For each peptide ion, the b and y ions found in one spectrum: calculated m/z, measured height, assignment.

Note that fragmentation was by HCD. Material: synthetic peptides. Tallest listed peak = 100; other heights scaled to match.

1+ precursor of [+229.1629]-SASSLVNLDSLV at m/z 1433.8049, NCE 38
1203.642;5 "b10"
1116.610;20 "b9"
1001.583;8 "b8"
888.499;42 "b7"
774.456;49 "b6"
675.387;84 "b5"
562.303;100 "b4"
475.271;32 "b3"
388.239;25 "b2"
317.202;21 "b1"

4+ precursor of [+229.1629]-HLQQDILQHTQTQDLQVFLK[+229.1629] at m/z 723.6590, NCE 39
1342.743;4 "b9"
1205.684;20 "b8"
1079.066;9 "b16++"
1077.625;11 "b7"
1015.037;12 "b15++"
964.541;14 "b6"
958.495;65 "b14++"
900.981;9 "b13++"
863.555;8 "y5"
851.457;24 "b5"
836.952;7 "b12++"
786.428;17 "b11++"
735.497;36 "y4"
722.399;14 "b10++"
671.875;10 "b9++"
639.332;7 "b14+++"
636.428;99 "y3"
608.372;13 "b3"
603.346;4 "b8++"
600.990;2 "b13+++"
558.304;2 "b12+++"
539.316;5 "b7++"
524.621;2 "b11+++"
489.360;86 "y2"
482.774;12 "b6++"
480.313;16 "b2"
426.232;47 "b5++"
376.276;100 "y1"
368.719;6 "b4++"
367.229;20 "b1"
318.718;3 "y3++"
304.690;11 "b3++"

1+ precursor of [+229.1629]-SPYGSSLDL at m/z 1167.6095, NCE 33
1036.515;88 "b8"
921.488;25 "b7"
851.415;56 "y8"
808.404;47 "b6"
754.362;4 "y7"
721.372;38 "b5"
634.340;34 "b4"
577.318;48 "b3"
414.255;4 "b2"
317.202;100 "b1"
247.129;2 "y2"

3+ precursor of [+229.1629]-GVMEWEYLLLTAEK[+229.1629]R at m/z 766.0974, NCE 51
1172.756;1 "y8"
1124.528;6 "b7"
1059.672;3 "y7"
961.465;37 "b6"
946.588;4 "y6"
832.422;31 "b5"
732.457;3 "y4"
661.419;1 "y3"
646.343;100 "b4"
532.377;17 "y2"
530.340;1 "y7++"
517.301;58 "b3"
386.260;99 "b2"
287.192;89 "b1"
266.692;10 "y2++"
175.119;58 "y1"

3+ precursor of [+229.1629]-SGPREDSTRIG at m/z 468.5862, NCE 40
777.374;23 "y7"
648.331;36 "y6"
544.278;10 "y10++"
533.304;100 "y5"
530.267;38 "b8++"
515.767;12 "y9++"
479.743;19 "b7++"
436.227;99 "b6++"
378.714;12 "b5++"
374.224;95 "b2"
345.224;25 "y3"
317.202;23 "b1"
314.192;30 "b4++"